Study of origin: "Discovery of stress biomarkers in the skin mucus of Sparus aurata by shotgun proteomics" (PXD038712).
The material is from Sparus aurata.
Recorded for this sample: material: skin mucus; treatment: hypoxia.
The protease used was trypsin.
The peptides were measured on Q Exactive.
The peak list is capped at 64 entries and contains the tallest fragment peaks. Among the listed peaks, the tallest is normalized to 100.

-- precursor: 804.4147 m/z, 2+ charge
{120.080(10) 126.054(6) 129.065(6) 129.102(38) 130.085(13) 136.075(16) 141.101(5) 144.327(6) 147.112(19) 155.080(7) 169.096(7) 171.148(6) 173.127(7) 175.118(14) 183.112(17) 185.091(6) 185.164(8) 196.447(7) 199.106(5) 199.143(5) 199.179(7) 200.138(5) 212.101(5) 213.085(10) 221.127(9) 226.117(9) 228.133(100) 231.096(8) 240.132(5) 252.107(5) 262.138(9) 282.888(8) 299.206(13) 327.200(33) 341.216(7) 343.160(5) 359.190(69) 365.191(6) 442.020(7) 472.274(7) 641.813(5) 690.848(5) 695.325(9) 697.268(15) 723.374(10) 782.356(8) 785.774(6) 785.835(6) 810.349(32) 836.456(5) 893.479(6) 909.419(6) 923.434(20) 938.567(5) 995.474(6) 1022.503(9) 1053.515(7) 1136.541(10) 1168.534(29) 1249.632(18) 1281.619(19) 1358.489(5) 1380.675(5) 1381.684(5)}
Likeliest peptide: GAVVIDC[Carbamidomethyl]GINHIPDK - 99%
Molecular formula: C69H114N20O22S | Monoisotopic mass: 1606.8137 Da | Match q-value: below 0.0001 | From protein: C-1-tetrahydrofolate synthase, cytoplasmic (MTHFD1, A0A671XDP8) | Precursor neutral mass: 1606.815 Da | Residues the ladder does not order: G1-A2, N10-H11
Fragment annotation: b2 at 129.07; y1-H2O at 129.10; y1-NH3 at 130.09; y1 at 147.11; int VV-CO at 171.15; int PD-CO at 185.09; int VV at 199.14; a3 at 200.14; int PD at 213.09; b3 at 228.13; int NH at 252.11; y2 at 262.14; a4 at 299.21; b4 at 327.20; y3 at 359.19; int INH at 365.19; y4 at 472.27; y12++ at 690.85; y6 at 723.37; y7 at 836.46; y8 at 893.48; y9 at 1053.52; b11 at 1136.54; y10 at 1168.53; b12 at 1249.63; y11 at 1281.62; y12 at 1380.68; y12 isotope at 1381.68